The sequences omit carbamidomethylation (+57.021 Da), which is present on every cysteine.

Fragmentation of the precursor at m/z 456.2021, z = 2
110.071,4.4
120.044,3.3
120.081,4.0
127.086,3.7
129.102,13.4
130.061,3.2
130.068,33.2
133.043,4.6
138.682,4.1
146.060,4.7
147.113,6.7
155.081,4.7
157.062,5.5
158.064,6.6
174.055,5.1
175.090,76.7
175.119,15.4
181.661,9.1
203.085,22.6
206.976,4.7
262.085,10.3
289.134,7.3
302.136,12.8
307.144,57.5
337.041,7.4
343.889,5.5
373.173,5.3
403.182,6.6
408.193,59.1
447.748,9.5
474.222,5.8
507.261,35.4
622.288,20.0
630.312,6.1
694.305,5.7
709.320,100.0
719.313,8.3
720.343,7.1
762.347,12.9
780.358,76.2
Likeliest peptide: MASDVTCK (99%)
Monoisotopic mass: 910.3888 Da
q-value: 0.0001
Protein: Probable acyl-CoA dehydrogenase FadE23 (fadE23, P95186)
Position in protein: 341-348
Organism: Mycobacterium tuberculosis
Neutral mass: 910.390 Da
Fragment assignments: y1-H2O 129.102, C(cam) immonium 133.043, y1 147.113, a2 175.090, b2 203.085, int(TC) 262.085, y2-H2O 289.134, int(SDV) 302.136, y2 307.144, int(ASDV) 373.173, int(SDVT) 403.182, y3 408.193, y4 507.261, y5 622.288, y6 709.320, y7-H2O 762.347, y7 780.358

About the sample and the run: In terms of species, the sample is from Mycobacterium tuberculosis H37Rv. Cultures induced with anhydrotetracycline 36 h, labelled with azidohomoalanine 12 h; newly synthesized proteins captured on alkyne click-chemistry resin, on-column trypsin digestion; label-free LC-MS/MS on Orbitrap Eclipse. The sample was digested using trypsin. The experiment used Orbitrap Eclipse as its mass spectrometer.